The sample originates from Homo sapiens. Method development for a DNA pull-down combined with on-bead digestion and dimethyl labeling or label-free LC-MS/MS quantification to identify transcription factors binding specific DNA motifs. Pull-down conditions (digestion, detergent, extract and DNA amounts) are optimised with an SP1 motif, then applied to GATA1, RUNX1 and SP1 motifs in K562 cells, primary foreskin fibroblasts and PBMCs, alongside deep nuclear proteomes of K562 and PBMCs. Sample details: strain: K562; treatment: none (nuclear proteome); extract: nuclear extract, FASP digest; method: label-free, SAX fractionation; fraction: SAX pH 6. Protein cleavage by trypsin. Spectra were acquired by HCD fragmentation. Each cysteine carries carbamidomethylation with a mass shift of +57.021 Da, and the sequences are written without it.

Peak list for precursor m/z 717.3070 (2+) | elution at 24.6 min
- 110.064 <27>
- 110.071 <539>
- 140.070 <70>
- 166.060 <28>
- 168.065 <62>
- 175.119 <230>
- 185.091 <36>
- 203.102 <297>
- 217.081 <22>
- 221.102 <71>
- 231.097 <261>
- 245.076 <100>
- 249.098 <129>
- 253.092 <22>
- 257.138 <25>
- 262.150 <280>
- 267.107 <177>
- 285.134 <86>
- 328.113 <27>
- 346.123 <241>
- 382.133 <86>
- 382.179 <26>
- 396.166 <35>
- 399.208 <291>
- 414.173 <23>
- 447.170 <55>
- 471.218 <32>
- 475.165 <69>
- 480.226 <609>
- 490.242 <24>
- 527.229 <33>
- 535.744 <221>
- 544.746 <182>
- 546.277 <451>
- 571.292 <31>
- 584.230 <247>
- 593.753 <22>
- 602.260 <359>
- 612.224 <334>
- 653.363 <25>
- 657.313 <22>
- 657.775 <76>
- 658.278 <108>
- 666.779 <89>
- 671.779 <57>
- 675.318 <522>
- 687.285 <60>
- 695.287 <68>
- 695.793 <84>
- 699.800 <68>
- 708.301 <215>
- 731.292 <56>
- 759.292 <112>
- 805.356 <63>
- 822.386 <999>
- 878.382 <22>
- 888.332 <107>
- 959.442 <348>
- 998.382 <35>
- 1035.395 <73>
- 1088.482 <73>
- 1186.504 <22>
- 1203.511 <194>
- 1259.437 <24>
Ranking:
1) TEDEHFEFHSR [99%]
Mods: none
Molecular formula: C62H84N18O22
Calculated mass: 1432.6008 Da
Error: -0.9 ppm
Intensity explained: 90%
From protein: Targeting protein for Xklp2 (TPX2, Q9ULW0)
Position in protein: 450-460
Precursor neutral mass: 1432.599 Da
Ions assigned:
- 110.064 <27> = ?
- 110.071 <539> = H immonium
- 140.070 <70> = ?
- 166.060 <28> = ?
- 168.065 <62> = ?
- 175.119 <230> = y1+
- 185.091 <36> = ?
- 203.102 <297> = a2+
- 217.081 <22> = internal-ED-CO
- 221.102 <71> = ?
- 231.097 <261> = b2+
- 245.076 <100> = internal-ED
- 249.098 <129> = internal-EH-H2O
- 253.092 <22> = ?
- 257.138 <25> = internal-HF-CO
- 262.150 <280> = y2+
- 267.107 <177> = internal-EH
- 285.134 <86> = internal-HF
- 328.113 <27> = b3-H2O+
- 346.123 <241> = b3+
- 382.133 <86> = internal-DEH
- 382.179 <26> = y3-NH3+
- 396.166 <35> = internal-EHF-H2O
- 399.208 <291> = y3+
- 414.173 <23> = internal-EHF
- 447.170 <55> = a4+
- 471.218 <32> = y7-H2O++
- 475.165 <69> = b4+
- 480.226 <609> = y7++
- 490.242 <24> = ?
- 527.229 <33> = ?
- 535.744 <221> = y8-H2O++
- 544.746 <182> = y8++
- 546.277 <451> = y4+
- 571.292 <31> = ?
- 584.230 <247> = a5+
- 593.753 <22> = ?
- 602.260 <359> = y9++
- 612.224 <334> = b5+
- 653.363 <25> = ?
- 657.313 <22> = y5-H2O+
- 657.775 <76> = y10-H2O++
- 658.278 <108> = y10-H2O++ 13C
- 666.779 <89> = y10++
- 671.779 <57> = ?
- 675.318 <522> = y5+
- 687.285 <60> = ?
- 695.287 <68> = ?
- 695.793 <84> = ?
- 699.800 <68> = ?
- 708.301 <215> = parent-H2O++
- 731.292 <56> = a6+
- 759.292 <112> = b6+
- 805.356 <63> = y6-NH3+
- 822.386 <999> = y6+
- 878.382 <22> = ?
- 888.332 <107> = b7+
- 959.442 <348> = y7+
- 998.382 <35> = ?
- 1035.395 <73> = b8+
- 1088.482 <73> = y8+
- 1186.504 <22> = ?
- 1203.511 <194> = y9+
- 1259.437 <24> = ?